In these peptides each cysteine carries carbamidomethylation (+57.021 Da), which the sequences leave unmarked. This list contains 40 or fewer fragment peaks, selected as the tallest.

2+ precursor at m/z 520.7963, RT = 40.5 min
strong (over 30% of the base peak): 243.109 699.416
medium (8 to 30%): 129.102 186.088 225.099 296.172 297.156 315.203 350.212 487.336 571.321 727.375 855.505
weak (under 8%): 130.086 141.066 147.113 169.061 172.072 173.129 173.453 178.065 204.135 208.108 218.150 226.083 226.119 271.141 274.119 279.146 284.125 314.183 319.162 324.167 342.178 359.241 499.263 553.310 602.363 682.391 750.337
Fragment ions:
y1 147.113
y4 487.336
y5 602.363
y6 699.416
y6 2+ 350.212
y8 855.505
b2 186.088
b3 243.109
b4 342.178
y1-H2O 129.102
y1-NH3 130.086
y6-NH3 682.391
b2-NH3 169.061
b3-H2O 225.099
b3-NH3 226.083
b4-H2O 324.167
a4 314.183
int(NG) 172.072
int(NGV) 271.141
int(PDA) 284.125
int(PDAIR) 553.310
Leading candidate: ANGVPDAIRK [99%]
Mods: none
Chemical formula: C44H77N15O14
Precursor error: +0.6 ppm
Matched intensity: 66%
Taxon: Fusobacterium nucleatum
Measured neutral mass: 1039.578 Da

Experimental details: Biological source: Fusobacterium nucleatum subsp. nucleatum ATCC 23726. Experimental condition: strain: ATCC 23726; material: cells; genome: NZ_CP028109.1. Enzymatic digestion was performed using trypsin. These are HCD spectra acquired on Orbitrap Fusion.